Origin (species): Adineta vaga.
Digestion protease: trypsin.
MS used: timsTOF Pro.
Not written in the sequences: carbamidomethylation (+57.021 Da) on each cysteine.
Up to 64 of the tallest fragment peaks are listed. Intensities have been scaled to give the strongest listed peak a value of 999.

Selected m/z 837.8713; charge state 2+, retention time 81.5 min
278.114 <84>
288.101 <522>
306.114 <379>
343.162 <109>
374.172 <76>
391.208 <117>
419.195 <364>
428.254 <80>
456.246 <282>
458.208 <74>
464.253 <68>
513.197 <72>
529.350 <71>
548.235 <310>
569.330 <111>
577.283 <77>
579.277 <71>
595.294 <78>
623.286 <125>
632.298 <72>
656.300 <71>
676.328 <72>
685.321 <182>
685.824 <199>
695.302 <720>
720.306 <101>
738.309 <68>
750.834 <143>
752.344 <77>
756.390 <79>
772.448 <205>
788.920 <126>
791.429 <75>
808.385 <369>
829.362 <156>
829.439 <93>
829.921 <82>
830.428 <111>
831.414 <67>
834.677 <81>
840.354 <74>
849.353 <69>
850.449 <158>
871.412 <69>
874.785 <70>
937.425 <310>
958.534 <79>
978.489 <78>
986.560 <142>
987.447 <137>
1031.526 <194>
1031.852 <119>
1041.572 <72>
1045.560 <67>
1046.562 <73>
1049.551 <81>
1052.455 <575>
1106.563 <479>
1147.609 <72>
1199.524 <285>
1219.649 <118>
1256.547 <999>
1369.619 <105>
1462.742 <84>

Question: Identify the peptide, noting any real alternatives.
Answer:
1. SSMIGFDELFEEDR, probability 99%

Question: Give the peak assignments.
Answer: 548.235 -> y4+, 695.302 -> y5+, 808.385 -> y6+, 937.425 -> y7+, 1052.455 -> y8+, 1199.524 -> y9+, 1369.619 -> y11+, 685.321 -> y11++, 750.834 -> y12++, 306.114 -> b3+, 419.195 -> b4+, 623.286 -> b6+, 738.309 -> b7+, 1256.547 -> b11+, 288.101 -> b3-H2O+, 458.208 -> b5-H2O+, 720.306 -> b7-H2O+, 849.353 -> b8-H2O+, 278.114 -> a3+, 595.294 -> a6+, 829.362 -> p-NH3++, 685.824 -> y11++ isotope
Further peaks fit a co-eluting peptide: VIDGAIGAQWLQEFK, 2+, precursor 837.94. Ions: 456.246 -> b5+, 569.330 -> b6+, 850.449 -> y6+, 1106.563 -> y9+, 1219.649 -> y10+, 1462.742 -> y13+